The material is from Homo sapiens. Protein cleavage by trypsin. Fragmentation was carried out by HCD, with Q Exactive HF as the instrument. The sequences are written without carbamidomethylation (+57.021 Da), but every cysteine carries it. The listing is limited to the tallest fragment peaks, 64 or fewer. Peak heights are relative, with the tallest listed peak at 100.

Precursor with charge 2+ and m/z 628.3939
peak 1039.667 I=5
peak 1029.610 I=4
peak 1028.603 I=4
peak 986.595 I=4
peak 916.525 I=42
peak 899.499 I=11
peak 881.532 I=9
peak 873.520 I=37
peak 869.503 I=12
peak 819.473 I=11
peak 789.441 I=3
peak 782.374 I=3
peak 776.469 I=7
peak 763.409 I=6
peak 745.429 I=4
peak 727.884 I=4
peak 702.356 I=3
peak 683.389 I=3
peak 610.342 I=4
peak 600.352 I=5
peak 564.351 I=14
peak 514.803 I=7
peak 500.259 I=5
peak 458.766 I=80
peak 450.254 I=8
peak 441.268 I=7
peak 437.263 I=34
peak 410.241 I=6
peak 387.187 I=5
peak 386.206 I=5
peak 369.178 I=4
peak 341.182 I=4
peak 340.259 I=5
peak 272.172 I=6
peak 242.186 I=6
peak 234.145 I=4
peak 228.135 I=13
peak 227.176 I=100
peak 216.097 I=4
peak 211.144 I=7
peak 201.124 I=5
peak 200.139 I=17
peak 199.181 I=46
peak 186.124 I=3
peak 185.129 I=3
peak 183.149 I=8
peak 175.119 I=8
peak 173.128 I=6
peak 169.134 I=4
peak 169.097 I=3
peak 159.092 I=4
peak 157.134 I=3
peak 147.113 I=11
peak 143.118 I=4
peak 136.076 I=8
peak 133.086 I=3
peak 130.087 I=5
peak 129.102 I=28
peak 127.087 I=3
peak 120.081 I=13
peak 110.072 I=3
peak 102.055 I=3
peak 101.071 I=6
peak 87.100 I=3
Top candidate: ILIPPK[Carbamyl]GLFSK
Confidence: 0.90
Competing matches: none in contention
Chemical formula: C61H102N14O14; Calculated mass: 1254.7700 Da; Share of listed intensity explained: 55%; Backbone bonds with an ion: 5 of 10; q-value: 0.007
Annotated peaks:
| m/z | ion |
|---|---|
| 147.113 | y1 |
| 234.145 | y2 |
| 819.473 | y7 |
| 410.241 | y7 2+ |
| 916.525 | y8 |
| 458.766 | y8 2+ |
| 1029.610 | y9 |
| 227.176 | b2 |
| 340.259 | b3 |
| 129.102 | y1-H2O |
| 130.087 | y1-NH3 |
| 899.499 | y8-NH3 |
| 450.254 | y8-NH3 2+ |
| 199.181 | a2 |
| 183.149 | internal IP-CO |
| 211.144 | internal IP |
| 683.389 | internal PPK[Carbamyl]GLF |
| 120.081 | Imm-F |